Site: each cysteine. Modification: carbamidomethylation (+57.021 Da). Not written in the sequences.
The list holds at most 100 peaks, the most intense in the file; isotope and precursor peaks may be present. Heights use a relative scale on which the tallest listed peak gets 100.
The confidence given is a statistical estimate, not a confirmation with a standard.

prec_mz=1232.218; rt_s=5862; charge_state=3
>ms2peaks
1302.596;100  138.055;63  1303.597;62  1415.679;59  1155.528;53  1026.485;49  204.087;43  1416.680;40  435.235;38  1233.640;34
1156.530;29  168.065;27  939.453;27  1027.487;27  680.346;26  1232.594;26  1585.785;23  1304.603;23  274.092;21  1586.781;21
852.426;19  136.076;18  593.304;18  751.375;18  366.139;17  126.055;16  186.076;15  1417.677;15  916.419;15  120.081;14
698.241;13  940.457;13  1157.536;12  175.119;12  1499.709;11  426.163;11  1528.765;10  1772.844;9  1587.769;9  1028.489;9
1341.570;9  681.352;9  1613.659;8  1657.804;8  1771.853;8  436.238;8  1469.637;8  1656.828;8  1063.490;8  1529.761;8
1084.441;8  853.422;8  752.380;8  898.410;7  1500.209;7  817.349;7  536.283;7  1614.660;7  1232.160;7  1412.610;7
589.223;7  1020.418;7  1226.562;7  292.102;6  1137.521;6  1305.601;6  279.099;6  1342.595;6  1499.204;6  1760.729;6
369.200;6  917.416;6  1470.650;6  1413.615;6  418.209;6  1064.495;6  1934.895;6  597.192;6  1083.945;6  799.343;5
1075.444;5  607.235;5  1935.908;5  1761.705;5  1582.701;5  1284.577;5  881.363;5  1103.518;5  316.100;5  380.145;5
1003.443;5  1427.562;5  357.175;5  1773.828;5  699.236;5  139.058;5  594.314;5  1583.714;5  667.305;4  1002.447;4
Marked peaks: [(120.081, "immonium F"), (136.076, "immonium Y"), (175.119, "y1"), (279.099, "b2"), (357.175, "internal DAGL"), (380.145, "b3"), (418.209, "y3-NH3"), (426.163, "internal FYD"), (435.235, "y3"), (436.238, "y3 iso1"), (536.283, "y4"), (593.304, "y5"), (597.192, "b5"), (698.241, "b6"), (751.375, "y7"), (752.380, "y7 iso1"), (852.426, "y8"), (853.422, "y8 iso1"), (939.453, "y9"), (940.457, "y9 iso1"), (1026.485, "y10"), (1027.487, "y10 iso1"), (1028.489, "y10 iso2"), (1083.945, "b21^2"), (1084.441, "b21^2 iso1"), (1137.521, "y11-H2O"), (1155.528, "y11"), (1156.530, "y11 iso1"), (1157.536, "y11 iso2"), (1284.577, "y12-H2O"), (1302.596, "y12"), (1303.597, "y12 iso1"), (1304.603, "y12 iso2"), (1305.601, "y12 iso3"), (1415.679, "y13"), (1416.680, "y13 iso1"), (1417.677, "y13 iso2"), (1427.562, "b14"), (1499.204, "y29^2"), (1499.709, "y29^2 iso1"), (1500.209, "y29^2 iso2"), (1528.765, "y14"), (1529.761, "y14 iso1"), (1585.785, "y15"), (1586.781, "y15 iso1"), (1613.659, "b16"), (1614.660, "b16 iso1"), (1656.828, "y16"), (1760.729, "b17"), (1771.853, "y17"), (1772.844, "y17 iso1"), (1934.895, "y18"), (1935.908, "y18 iso1")]
Candidate peptides:
1. YDTGCTPGGGKDSMSVFYDAGLLFESSTASGTPYR	near certain
Mods: only the fixed ones
Share of listed intensity explained: 64%
Bonds covered: 22 of 34
Protein: Complement C3 (LOC127354389, A0A8C4HN87)
Organism: Dicentrarchus labrax
Observed mass: 3693.632 Da

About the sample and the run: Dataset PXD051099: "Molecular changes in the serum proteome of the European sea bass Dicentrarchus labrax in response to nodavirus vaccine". Biological source: Dicentrarchus labrax. Conditions of this sample: material: blood serum. The digest was prepared with trypsin. Tandem mass spectra were obtained on Orbitrap Exploris 480.